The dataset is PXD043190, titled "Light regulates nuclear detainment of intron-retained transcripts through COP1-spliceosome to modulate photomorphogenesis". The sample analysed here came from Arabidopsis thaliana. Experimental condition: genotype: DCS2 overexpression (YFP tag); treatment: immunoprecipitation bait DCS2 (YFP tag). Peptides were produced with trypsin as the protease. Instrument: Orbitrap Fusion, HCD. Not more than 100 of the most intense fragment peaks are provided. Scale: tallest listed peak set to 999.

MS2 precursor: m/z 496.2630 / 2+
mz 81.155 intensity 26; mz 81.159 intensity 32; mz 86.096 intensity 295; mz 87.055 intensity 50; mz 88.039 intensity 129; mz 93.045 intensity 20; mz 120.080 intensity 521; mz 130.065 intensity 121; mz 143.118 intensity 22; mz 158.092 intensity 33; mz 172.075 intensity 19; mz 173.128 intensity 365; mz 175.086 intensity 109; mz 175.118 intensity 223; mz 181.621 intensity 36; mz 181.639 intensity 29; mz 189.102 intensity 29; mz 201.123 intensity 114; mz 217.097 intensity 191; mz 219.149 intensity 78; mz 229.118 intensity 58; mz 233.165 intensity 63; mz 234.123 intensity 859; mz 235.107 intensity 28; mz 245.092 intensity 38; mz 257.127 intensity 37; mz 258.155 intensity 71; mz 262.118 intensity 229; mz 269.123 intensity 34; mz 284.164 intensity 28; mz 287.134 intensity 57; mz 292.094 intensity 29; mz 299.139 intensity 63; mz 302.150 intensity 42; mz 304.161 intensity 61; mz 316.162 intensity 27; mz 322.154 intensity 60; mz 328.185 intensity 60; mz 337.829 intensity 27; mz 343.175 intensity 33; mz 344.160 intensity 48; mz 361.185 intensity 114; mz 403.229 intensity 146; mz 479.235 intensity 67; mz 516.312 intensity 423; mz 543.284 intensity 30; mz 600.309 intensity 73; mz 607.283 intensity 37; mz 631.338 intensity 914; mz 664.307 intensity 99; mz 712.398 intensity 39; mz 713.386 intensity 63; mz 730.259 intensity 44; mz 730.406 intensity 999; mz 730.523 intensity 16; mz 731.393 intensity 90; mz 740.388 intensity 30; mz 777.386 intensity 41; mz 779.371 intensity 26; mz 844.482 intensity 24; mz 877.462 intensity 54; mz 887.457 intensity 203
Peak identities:
86.10,Imm-L/I
87.06,a1
88.04,Imm-D
120.08,Imm-F
158.09,y1-NH3
175.12,y1
201.12,int(DL-CO)
229.12,int(DL)
234.12,a2
245.09,b2-NH3
262.12,b2
287.13,y2-NH3
304.16,y2
328.19,int(VDL)
343.18,b3-H2O
344.16,b3-NH3
361.19,b3
403.23,y3
516.31,y4
631.34,y5
712.40,y6-H2O
713.39,y6-NH3
730.41,y6
Interpretation: NFVDLVER [very strong, 99%]
Elemental formula: C44H70N12O14
Error: -2.0 ppm
Share of listed intensity explained: 69%
Bond coverage: 6 of 7
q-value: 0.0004
Order taken from the database: N1-F2